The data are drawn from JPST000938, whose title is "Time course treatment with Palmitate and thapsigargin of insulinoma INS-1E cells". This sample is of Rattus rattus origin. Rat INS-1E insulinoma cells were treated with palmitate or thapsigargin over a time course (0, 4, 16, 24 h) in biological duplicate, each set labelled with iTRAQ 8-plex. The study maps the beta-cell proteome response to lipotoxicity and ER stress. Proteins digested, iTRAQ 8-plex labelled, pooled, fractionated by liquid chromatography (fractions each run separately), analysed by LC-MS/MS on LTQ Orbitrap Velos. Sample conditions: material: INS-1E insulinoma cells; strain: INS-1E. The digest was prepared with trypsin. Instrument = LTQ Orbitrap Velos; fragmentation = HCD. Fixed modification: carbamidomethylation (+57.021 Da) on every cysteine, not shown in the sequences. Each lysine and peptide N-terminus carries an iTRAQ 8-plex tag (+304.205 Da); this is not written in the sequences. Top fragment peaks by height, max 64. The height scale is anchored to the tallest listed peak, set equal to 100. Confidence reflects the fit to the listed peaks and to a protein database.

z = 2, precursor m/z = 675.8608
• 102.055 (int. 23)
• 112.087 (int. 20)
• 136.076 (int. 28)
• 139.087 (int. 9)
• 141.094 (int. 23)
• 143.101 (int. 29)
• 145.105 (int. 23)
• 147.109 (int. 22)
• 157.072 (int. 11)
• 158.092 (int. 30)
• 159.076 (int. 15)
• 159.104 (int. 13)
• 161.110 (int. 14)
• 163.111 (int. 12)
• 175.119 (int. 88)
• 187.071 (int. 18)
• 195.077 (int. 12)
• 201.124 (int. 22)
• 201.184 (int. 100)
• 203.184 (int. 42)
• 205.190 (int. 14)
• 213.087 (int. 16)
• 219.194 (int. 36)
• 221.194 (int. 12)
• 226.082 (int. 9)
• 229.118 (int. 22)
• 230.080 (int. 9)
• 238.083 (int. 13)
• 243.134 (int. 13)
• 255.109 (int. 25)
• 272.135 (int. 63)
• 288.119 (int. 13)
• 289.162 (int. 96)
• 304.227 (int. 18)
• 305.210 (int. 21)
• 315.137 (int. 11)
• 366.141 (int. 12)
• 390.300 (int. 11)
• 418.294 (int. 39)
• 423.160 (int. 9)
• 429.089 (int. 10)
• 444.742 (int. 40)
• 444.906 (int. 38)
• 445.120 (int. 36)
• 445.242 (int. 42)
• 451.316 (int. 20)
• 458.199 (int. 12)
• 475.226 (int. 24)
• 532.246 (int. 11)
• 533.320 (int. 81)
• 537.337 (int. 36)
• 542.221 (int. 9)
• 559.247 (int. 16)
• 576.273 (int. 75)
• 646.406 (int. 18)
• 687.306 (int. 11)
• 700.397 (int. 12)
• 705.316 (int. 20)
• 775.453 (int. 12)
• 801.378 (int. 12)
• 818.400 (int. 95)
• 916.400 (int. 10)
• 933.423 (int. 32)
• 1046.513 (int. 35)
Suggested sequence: IDLETGENR
Estimated confidence: 99%
Precursor error: -1.7 ppm
Bonds covered: 7 of 8
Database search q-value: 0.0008
Protein: Prolow-density lipoprotein receptor-related protein 1 (Lrp1, G3V928)
Residues the ladder does not order: G6-E7
Peak labels: 175.119 (y1); 289.162 (y2); 475.226 (y4); 576.273 (y5); 705.316 (y6); 818.400 (y7); 933.423 (y8); 418.294 (b1); 533.320 (b2); 646.406 (b3); 775.453 (b4); 158.092 (y1-NH3); 272.135 (y2-NH3); 458.199 (y4-NH3); 559.247 (y5-NH3); 687.306 (y6-H2O); 801.378 (y7-NH3); 916.400 (y8-NH3); 390.300 (a1); 159.076 (internal TG); 187.071 (internal GE); 201.124 (internal DL-CO); 229.118 (internal DL); 243.134 (internal LE); 288.119 (internal ETG); 102.055 (imm. E); 112.087 (imm. R-NH3); 305.210 (cleaved tag)